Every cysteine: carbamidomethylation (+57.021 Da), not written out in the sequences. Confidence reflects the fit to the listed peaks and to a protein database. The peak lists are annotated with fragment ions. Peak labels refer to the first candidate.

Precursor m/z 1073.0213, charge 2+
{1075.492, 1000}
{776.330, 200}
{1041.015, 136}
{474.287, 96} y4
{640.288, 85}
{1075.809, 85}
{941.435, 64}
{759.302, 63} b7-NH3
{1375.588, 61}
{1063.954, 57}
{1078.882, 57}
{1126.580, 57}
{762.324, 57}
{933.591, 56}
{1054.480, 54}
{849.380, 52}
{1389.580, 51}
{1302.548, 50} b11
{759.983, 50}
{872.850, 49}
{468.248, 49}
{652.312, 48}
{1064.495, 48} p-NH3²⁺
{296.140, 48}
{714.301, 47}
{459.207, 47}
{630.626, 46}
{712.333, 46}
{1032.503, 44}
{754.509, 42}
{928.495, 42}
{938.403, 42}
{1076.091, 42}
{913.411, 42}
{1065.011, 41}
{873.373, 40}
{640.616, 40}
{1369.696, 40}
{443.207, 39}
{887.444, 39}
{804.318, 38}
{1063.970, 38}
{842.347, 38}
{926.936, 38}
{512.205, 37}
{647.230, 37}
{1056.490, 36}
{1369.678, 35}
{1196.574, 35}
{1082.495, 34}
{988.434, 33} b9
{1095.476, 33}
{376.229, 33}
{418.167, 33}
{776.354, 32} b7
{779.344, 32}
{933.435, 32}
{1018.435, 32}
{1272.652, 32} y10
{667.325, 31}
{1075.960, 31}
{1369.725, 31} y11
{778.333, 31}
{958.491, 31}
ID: M[Oxidation]MVGNNLPDWQLQQLVDK [uncertain]; or MM[Oxidation]VGNNLPDWQLQQLVDK [outside chance]
These differ only in where the modification sits.

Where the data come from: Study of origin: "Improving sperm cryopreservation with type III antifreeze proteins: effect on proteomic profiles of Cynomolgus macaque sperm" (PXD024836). Sample details: organism: Macaca fascicularis; material: sperm. The protein sample was treated with trypsin for digestion. The peptides were measured on timsTOF Pro.